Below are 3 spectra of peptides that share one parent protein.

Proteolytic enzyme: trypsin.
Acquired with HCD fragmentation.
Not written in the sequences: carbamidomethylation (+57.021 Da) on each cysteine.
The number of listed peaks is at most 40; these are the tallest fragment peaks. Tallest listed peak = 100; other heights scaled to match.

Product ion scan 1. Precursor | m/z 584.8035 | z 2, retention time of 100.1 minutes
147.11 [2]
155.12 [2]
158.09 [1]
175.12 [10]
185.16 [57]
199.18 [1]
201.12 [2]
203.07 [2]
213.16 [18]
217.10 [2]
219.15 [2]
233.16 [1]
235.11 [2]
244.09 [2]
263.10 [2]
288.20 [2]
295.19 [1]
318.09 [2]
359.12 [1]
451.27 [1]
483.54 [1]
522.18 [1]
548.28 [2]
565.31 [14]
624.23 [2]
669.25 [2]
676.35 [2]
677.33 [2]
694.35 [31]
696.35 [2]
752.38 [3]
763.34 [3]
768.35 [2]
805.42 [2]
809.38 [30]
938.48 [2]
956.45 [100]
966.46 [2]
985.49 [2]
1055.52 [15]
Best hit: IVFDENYIR (99%)
Annotation:
- y1-NH3, 158.09
- y1, 175.12
- a2, 185.16
- b2, 213.16
- int. FD-CO, 235.11
- int. EN, 244.09
- int. FD, 263.10
- y2, 288.20
- int. DEN, 359.12
- y3, 451.27
- int. DENY, 522.18
- y4-NH3, 548.28
- y4, 565.31
- y5-H2O, 676.35
- y5-NH3, 677.33
- y5, 694.35
- y6, 809.38
- y7, 956.45
- y8, 1055.52

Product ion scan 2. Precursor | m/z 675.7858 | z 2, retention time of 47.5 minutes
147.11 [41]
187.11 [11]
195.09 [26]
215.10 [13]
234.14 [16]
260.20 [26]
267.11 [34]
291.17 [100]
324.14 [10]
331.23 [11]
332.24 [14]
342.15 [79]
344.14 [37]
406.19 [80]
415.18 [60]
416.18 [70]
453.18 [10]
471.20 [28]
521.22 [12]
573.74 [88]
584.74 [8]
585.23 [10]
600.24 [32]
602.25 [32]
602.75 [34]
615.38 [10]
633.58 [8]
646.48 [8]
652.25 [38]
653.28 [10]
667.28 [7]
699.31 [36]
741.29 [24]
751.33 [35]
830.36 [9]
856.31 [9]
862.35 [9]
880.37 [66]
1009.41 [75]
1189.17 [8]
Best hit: FGHEEVMDDGSK (99%)
Annotation:
- y1, 147.11
- int. GH, 195.09
- y2, 234.14
- int. HE, 267.11
- y3, 291.17
- b3-H2O, 324.14
- b3, 342.15
- y4, 406.19
- b4, 471.20
- y5, 521.22
- y10 2+, 573.74
- b5, 600.24
- y11 2+, 602.25
- y11 2+ iso1, 602.75
- y6, 652.25
- p-NH3 2+, 667.28
- b6, 699.31
- y7, 751.33
- y8-H2O, 862.35
- y8, 880.37
- y9, 1009.41

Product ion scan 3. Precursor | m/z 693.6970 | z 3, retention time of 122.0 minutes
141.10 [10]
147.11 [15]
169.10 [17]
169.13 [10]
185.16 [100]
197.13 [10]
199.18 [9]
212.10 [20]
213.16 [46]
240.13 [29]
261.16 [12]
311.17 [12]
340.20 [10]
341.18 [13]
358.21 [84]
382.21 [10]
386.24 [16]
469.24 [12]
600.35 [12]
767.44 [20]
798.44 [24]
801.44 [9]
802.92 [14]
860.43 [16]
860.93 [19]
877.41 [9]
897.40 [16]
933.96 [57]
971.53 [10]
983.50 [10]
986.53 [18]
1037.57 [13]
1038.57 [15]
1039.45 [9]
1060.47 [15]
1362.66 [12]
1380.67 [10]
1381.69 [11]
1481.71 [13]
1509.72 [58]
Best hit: IVFDENYIRESILEPNK (99%)
Annotation:
- y1, 147.11
- a2, 185.16
- int. PN, 212.10
- b2, 213.16
- y2, 261.16
- y3-H2O, 340.20
- y3-NH3, 341.18
- y3, 358.21
- y4-H2O, 469.24
- y13 2+, 802.92
- y14 2+, 860.43
- y14 2+ iso1, 860.93
- y15 2+, 933.96
- y16 2+, 983.50

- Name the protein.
  Cytochrome c oxidase subunit 2 (ctaC, Q6MR15, Bdellovibrio bacteriovorus).

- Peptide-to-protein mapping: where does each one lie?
  FGHEEVMDDGSK (256-267), IVFDENYIR (268-276), IVFDENYIRESILEPNK (268-284).

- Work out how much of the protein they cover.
  In residues: 29 of 318, or 9%.